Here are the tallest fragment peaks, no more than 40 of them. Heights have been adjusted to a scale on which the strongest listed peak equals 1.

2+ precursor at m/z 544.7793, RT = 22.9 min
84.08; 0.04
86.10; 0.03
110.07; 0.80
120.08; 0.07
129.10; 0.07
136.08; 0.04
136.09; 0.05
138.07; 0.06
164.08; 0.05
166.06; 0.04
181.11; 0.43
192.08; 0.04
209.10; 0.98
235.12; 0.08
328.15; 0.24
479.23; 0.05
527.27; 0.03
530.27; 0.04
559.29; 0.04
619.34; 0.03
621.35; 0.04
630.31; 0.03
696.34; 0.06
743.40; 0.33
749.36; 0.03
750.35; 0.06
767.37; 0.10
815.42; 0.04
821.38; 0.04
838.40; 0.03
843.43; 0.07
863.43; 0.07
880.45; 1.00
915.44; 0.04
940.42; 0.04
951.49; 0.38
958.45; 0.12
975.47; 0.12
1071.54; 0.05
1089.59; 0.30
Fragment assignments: 530.27 -> y4, 743.40 -> y6 +GR, 880.45 -> y7 +H, 951.49 -> y8 +A, 209.10 -> b2 +HA, 559.29 -> b5 +HGR, 696.34 -> b6 +H, 479.23 -> b8++ +FN, 863.43 -> y7-NH3, 328.15 -> b3-H2O, 940.42 -> b8-NH3, 181.11 -> a2, 86.10 -> immonium L/I, 110.07 -> immonium H, 120.08 -> immonium F
Putative peptide: HAHGRHFNL (almost certain)
Chemical formula: C48H69N19O11 | Precursor error: +1.5 ppm | Backbone bonds with an ion: 6 of 8 | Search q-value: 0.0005 | Taxon: Homo sapiens

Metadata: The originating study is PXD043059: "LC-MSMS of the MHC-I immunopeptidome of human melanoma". Sample species: Homo sapiens. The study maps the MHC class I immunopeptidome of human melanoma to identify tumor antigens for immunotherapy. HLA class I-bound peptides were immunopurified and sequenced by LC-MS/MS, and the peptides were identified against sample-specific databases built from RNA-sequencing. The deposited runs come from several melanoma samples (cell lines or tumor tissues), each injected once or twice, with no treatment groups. Recorded for this sample: extract: MHC class I immunoprecipitated peptides. Enzyme field: none; sample not digested. Spectra from orbitrap.